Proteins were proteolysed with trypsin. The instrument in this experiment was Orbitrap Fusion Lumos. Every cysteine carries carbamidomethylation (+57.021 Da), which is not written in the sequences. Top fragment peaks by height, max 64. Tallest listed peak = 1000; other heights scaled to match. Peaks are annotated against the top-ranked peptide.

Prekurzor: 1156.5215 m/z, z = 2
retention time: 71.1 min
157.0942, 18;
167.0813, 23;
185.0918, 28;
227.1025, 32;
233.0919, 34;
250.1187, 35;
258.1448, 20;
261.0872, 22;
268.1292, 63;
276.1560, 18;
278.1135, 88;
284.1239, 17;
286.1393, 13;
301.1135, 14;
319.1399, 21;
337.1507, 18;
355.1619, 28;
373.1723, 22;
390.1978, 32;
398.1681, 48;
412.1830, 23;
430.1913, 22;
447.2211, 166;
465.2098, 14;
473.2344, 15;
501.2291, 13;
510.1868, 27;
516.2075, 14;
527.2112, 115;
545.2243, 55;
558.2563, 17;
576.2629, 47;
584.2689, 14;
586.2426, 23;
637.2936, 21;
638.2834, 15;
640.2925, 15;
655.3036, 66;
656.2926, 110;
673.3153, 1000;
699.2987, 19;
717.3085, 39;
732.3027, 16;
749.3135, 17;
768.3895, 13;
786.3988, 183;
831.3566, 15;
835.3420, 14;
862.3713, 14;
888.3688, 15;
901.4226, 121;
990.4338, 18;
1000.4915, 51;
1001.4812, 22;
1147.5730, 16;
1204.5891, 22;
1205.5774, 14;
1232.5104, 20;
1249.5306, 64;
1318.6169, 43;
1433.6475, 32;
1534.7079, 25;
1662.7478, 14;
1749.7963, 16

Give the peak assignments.
y2 +EK: 276.1560
y3 +N: 390.1978
y4 +G: 447.2211
y5 +E: 576.2629
y6 +P: 673.3153
y7 +I: 786.3988
y8 +D: 901.4226
y9 +V: 1000.4915
y10 +F: 1147.5730
y11 +G: 1204.5891
y12 +N: 1318.6169
y13 +D: 1433.6475
y14 +T: 1534.7079
y16 +GA: 1662.7478
y17 +S: 1749.7963
b2 +YN: 278.1135
y2-H2O: 258.1448
y3-NH3: 373.1723
y4-NH3: 430.1913
y5-H2O: 558.2563
y6-H2O: 655.3036
y6-NH3: 656.2926
y7-H2O: 768.3895
b2-NH3: 261.0872
b9-NH3: 862.3713
a2: 250.1187
internal-PS-H2O: 167.0813
internal-PS: 185.0918
internal-PE: 227.1025
internal-PST-H2O: 268.1292
internal-PEG: 284.1239
internal-PST: 286.1393
internal-EGN: 301.1135
internal-NGF: 319.1399
internal-PEGN: 398.1681
internal-PSTSGA: 501.2291
internal-PEGNE: 527.2112

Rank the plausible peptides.
YNPSTSGATDNGFVDIPEGNEK (confident, 99%)

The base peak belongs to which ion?
Ion: y6. m/z: 673.3153. Corresponds to the last 6 residues (PEGNEK), charge 1+.